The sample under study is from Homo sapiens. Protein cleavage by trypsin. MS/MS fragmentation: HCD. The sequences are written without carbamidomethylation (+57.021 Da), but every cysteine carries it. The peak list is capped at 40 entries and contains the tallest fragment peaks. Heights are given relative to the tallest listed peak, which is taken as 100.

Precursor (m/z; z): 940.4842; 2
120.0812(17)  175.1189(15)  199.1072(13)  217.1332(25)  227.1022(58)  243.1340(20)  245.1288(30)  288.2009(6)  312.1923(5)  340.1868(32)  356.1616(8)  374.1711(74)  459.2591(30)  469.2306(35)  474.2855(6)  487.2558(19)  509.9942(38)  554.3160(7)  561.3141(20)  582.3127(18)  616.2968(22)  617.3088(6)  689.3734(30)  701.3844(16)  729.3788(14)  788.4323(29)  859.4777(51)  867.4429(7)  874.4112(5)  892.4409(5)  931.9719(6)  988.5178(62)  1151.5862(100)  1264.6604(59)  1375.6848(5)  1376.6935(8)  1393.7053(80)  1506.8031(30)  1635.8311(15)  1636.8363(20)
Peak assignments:
| m/z | ion |
|---|---|
| 120.0812 | immonium F |
| 175.1189 | y1+ |
| 199.1072 | int. PE-CO |
| 217.1332 | a2+ |
| 227.1022 | int. PE |
| 243.1340 | int. EI |
| 245.1288 | b2+ |
| 288.2009 | y2+ |
| 340.1868 | int. PEI |
| 356.1616 | b3-H2O+ |
| 374.1711 | b3+ |
| 459.2591 | a4+ |
| 469.2306 | int. PEIE |
| 474.2855 | y3+ |
| 487.2558 | b4+ |
| 561.3141 | y4+ |
| 582.3127 | int. PEIEL |
| 616.2968 | b5+ |
| 689.3734 | y5+ |
| 701.3844 | a6+ |
| 729.3788 | b6+ |
| 788.4323 | y6+ |
| 859.4777 | y7+ |
| 892.4409 | b7+ |
| 931.9719 | precursor-NH3++ |
| 988.5178 | y8+ |
| 1151.5862 | y9+ |
| 1264.6604 | y10+ |
| 1375.6848 | y11-H2O+ |
| 1376.6935 | y11-NH3+ |
| 1393.7053 | y11+ |
| 1506.8031 | y12+ |
| 1635.8311 | y13+ |
| 1636.8363 | y13+ isotope |
Call: FPEIELYEAVQSWLR (high)
Mods: none | Molecular formula: C89H130N20O25 | Error: +1.2 ppm | Explained intensity: 93% | Source protein: Kelch-like protein 15 (KLHL15, Q96M94) | Protein positions: 192-206 | Protein's organism: Homo sapiens | Measured neutral mass: 1878.954 Da | Order taken from the database: F1-P2